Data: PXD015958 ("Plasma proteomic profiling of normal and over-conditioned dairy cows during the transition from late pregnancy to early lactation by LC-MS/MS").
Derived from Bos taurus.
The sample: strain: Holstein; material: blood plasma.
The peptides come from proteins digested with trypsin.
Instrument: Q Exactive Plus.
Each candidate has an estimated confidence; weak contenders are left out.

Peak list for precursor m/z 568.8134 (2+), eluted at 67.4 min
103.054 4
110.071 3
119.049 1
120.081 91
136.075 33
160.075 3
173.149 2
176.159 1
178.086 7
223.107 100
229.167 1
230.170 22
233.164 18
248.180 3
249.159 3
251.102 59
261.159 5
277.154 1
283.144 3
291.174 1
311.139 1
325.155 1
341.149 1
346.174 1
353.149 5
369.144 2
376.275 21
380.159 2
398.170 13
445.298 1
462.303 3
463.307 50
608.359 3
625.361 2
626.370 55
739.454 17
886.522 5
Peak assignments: 376.275 [y1], 463.307 [y2], 626.370 [y3], 739.454 [y4], 886.522 [y5], 251.102 [b2], 398.170 [b3], 445.298 [y2-H2O], 608.359 [y3-H2O], 380.159 [b3-H2O], 223.107 [a2], 233.164 [int(FL-CO)], 249.159 [int(LY-CO)], 261.159 [int(FL)], 277.154 [int(LY)], 283.144 [int(YF-CO)], 311.139 [int(YF)], 120.081 [immonium F], 136.075 [immonium Y], 230.170 [whole tag]
First choice: SYFLYSK(tmt) (firm, 99%)
PTMs: a TMT 6/10/11-plex tag on K7
Elemental formula: C53[13C]4H82N9[15N]O14
Calculated monoisotopic mass: 1135.6117 Da
Matched intensity: 92%
Bonds covered: 5 of 6